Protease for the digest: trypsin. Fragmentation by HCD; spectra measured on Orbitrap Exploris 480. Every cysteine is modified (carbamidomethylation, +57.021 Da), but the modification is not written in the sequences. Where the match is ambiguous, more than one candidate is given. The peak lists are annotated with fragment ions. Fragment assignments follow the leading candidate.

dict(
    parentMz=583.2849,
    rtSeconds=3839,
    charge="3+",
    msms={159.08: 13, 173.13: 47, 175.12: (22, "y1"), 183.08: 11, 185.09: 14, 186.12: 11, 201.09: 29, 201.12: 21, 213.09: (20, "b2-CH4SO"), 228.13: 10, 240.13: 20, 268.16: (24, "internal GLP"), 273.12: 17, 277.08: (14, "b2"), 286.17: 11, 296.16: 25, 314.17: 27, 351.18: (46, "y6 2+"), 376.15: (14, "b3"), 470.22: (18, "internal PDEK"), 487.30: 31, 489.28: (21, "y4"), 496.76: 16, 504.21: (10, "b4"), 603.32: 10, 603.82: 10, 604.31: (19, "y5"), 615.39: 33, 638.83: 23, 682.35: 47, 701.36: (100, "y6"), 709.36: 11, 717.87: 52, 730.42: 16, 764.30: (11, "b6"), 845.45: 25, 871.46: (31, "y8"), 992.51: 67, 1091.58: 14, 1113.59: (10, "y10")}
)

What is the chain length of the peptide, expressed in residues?
Its length is 15 residues.

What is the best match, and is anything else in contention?
M[Oxidation]EVQMEIGLPDEKGR - firm

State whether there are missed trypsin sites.
1 left uncut: after K13.

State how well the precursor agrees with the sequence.
Expected m/z 583.2833; deviation +2.8 ppm.

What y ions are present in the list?
y1, y4, y5, y6, y8 and y10.

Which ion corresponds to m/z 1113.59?
m/z 1113.59 represents y10, namely the last 10 residues (EIGLPDEKGR), charge 1+.